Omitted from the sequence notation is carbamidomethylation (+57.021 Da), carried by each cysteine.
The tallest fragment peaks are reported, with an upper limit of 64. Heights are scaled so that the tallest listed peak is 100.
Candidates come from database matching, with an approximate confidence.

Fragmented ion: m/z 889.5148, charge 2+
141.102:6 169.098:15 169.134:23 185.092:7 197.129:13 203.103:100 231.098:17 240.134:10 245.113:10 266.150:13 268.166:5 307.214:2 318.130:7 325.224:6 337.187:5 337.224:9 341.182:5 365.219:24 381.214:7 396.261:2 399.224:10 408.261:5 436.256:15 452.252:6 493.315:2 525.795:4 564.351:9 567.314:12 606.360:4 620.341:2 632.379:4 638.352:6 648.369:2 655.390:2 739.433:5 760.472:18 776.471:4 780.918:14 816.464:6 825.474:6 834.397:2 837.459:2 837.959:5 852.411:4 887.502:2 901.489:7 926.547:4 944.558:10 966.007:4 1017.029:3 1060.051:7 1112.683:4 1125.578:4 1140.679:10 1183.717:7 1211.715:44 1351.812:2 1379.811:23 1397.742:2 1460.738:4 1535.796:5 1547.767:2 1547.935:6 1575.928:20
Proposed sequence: KPVPAAPVPSPVAPAPVPS
Posterior probability: 0.99
Next best: none
PTMs: none; Molecular formula: C84H136N20O22; Monoisotopic mass: 1777.0138 Da; Precursor error: +0.7 ppm; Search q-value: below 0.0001; Taxon: Mus musculus; Measured neutral mass: 1777.015 Da; Order not shown by the fragments: K1-V3, P4-A5, P7-V8, P9-S10, P11-V12, P14-A15, P16-V17, P18-S19
Peaks accounted for: 203.103 y2+, 1211.715 b13+, 365.219 internal-PVPA, 1379.811 b15+, 169.134 internal-PV-CO, 1575.928 b17+, 760.472 b8+, 169.098 internal-PA, 436.256 internal-PVPAA, 197.129 internal-PV, 266.150 internal-PAP, 567.314 y6+, 1140.679 b12+, 944.558 b10+, 240.134 internal-PAA, 399.224 y4+, 564.351 b6+, 381.214 y4-H2O+, 185.092 y2-H2O+, 1183.717 a13+, 638.352 y7+, 325.224 b3+, 141.102 internal-PA-CO, 1547.935 a17+, 816.464 y9-H2O+, 452.252 y5-H2O+, 268.166 internal-VPA, 337.187 internal-PAAP, 1112.683 a12+, 606.360 b13++, 926.547 b10-H2O+, 620.341 y7-H2O+, 307.214 b3-H2O+, 1351.812 a15+, 493.315 b5+

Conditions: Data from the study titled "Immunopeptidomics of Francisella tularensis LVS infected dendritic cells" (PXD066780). Protease treatment was omitted before the peptides were measured. Source instrument: Q Exactive.